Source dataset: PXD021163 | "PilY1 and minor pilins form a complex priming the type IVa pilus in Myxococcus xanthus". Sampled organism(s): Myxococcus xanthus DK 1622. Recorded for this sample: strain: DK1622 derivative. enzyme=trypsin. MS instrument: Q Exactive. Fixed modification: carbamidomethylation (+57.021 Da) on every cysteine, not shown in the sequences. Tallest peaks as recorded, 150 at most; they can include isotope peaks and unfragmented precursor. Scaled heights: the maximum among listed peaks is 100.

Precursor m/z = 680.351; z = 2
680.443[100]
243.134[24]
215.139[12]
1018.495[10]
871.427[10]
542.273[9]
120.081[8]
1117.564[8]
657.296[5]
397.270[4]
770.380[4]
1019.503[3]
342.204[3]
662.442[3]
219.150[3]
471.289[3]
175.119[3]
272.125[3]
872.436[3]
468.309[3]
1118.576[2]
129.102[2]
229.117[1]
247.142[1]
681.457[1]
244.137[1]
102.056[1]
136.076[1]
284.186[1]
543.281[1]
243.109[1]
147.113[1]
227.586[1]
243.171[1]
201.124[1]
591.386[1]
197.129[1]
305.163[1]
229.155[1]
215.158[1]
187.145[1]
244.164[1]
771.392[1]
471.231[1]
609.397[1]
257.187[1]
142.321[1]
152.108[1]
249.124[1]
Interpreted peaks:
b2 243.134
a2 215.139
y8 1018.495
y7 871.427
y4 542.273
imm F 120.081
y9 1117.564
y5 657.296
y6 770.380
y8 iso1 1019.503
b3 342.204
internal VF-CO 219.150
y1 175.119
y7 iso1 872.436
y9 iso1 1118.576
internal EV 229.117
internal VF 247.142
b2 iso1 244.137
imm E 102.056
imm Y 136.076
y4 iso1 543.281
internal EV-CO 201.124
y2-NH3 305.163
internal FT 249.124
Proposed sequence: LEVFTLDGYFR
Estimated probability: 0.99
Mods: none
Chemical formula: C65H94N14O18
Calculated monoisotopic mass: 1358.6871 Da
Bond coverage: 7 of 10
Protein match: TIGR04551 family protein (MXAN_5931, Q1CZV5)
Organism: Myxococcus xanthus
Order not fixed by the main ion series: L1-E2, G8-F10